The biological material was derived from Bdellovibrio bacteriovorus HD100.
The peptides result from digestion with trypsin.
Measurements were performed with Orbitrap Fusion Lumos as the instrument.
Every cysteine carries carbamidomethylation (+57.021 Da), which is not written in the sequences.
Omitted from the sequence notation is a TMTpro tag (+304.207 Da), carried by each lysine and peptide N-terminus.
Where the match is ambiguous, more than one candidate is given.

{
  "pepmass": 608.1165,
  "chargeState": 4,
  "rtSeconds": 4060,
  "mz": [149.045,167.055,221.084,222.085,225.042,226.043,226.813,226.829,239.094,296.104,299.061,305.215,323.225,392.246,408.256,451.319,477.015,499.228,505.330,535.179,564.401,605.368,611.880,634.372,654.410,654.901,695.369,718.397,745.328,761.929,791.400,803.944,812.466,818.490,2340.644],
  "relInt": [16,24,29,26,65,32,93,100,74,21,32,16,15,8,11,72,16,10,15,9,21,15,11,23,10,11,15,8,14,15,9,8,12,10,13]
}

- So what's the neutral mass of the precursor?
  From (m/z − 1.00728) × 4 we get 2428.437 Da.

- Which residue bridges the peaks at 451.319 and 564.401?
  The gap is 113.082, which matches leucine or isoleucine (L/I), residue mass 113.084.

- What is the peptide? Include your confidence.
  #1 SLEVGKNGETLELK | 0.99

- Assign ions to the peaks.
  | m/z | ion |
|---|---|
| 451.319 | y1 |
| 634.372 | b3 |
| 564.401 | y2 |
| 305.215 | intact tag |
| 505.330 | b2 |
| 812.466 | b10^2 |
| 611.880 | b6^2 |
| 803.944 | b10-NH3^2 |
| 392.246 | b1 |

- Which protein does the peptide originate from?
  DUF2796 domain-containing protein (Bd1110, Q6MNX0), residues 152 to 165.

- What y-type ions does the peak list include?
  y1 and y2.